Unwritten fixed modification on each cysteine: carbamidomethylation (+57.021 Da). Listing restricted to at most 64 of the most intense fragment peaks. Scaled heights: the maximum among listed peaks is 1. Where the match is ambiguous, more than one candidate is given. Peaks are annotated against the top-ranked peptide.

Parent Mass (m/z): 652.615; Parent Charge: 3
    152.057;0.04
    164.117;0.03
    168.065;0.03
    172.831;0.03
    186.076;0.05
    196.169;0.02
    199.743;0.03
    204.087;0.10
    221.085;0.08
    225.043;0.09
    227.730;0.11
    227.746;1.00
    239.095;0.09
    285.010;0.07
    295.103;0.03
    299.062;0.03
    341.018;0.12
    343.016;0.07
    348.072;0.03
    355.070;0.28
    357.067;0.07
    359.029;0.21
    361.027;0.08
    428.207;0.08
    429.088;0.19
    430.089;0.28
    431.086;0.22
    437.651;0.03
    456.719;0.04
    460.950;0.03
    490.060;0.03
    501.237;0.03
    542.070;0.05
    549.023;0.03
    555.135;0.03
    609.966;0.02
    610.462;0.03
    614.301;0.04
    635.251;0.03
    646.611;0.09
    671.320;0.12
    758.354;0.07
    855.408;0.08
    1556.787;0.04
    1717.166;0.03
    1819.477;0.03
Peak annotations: 614.301 y8 | 671.320 y9 | 758.354 y10 | 855.408 y11 | 428.207 y11^2 | 456.719 y12^2 | 646.611 precursor-18^3
Proposed peptides: {"GGGGGGNNGGSGGASGPSGGGGGGGPR": 0.60}
Neutral mass: 1954.823 Da

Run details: Peptides were generated by digestion with trypsin. Fragment ions were generated by HCD.